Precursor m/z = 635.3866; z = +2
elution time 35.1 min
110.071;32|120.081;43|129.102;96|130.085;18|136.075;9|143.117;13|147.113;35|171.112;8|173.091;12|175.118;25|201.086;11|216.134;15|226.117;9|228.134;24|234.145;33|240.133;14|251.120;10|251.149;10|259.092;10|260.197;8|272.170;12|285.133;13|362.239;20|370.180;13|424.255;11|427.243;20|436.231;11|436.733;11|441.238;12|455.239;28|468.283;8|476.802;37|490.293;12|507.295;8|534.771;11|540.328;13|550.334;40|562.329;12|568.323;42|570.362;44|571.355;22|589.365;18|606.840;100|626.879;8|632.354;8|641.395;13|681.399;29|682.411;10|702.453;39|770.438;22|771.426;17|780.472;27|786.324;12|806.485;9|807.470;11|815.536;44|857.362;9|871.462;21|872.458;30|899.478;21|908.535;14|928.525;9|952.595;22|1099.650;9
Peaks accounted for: 147.113 is y1+; 234.145 is y2+; 362.239 is y3+; 490.293 is y4+; 589.365 is y5+; 702.453 is y6+; 815.536 is y7+; 952.595 is y8+; 476.802 is y8++; 1099.650 is y9+; 550.334 is y9++; 171.112 is b2+; 455.239 is b4+; 568.323 is b5+; 681.399 is b6+; 780.472 is b7+; 908.535 is b8+; 562.329 is b10++; 129.102 is y1-H2O+; 130.085 is y1-NH3+; 216.134 is y2-H2O+; 571.355 is y5-H2O+; 468.283 is y8-NH3++; 143.117 is a2+; 427.243 is a4+; 540.328 is a5+; 626.879 is p-NH3++; 228.134 is int VQ; 251.149 is int HL; 285.133 is int FH; 110.071 is imm(H); 120.081 is imm(F)
What it could be:
  GLFHLLVQKSK, 0.99
PTMs: none
Chemical formula: C60H100N16O14
Calculated monoisotopic mass: 1268.7605 Da
Mass error: -1.5 ppm
Explained intensity: 60%
Bond coverage: 9 of 10
Precursor neutral mass: 1268.759 Da
Order taken from the database: G1-L2

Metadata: Recorded for this sample: run type: standard. Fragmentation | HCD. Source: synthetic peptides.